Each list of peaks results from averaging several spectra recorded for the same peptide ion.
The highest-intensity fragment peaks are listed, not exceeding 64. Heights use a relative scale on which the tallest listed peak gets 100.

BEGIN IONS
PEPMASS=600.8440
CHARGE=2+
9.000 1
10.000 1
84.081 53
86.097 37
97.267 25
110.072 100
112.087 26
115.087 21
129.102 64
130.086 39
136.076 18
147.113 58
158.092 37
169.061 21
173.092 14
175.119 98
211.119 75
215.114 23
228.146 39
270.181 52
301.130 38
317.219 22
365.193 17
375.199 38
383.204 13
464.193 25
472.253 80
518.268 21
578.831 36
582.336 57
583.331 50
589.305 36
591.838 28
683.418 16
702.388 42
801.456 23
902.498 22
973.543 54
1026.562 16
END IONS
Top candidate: ARATVLATGGAGR (confidence 0.99)
Mods: none
Formula: C49H89N19O16
Calculated monoisotopic mass: 1199.6735 Da
Share of listed intensity explained: 43%
Peak labels:
175.119	y1
518.268	y6
589.305	y7
702.388	y8
801.456	y9
902.498	y10
973.543	y11
228.146	b2
683.418	b7
1026.562	b12
158.092	y1-NH3
215.114	y2-NH3
211.119	b2-NH3
383.204	b4-NH3
591.838	precursor-H2O++
173.092	int. AT
86.097	imm(L/I)
112.087	imm(R-NH3)

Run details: The sample analysed here came from Escherichia coli. Fragmentation: HCD.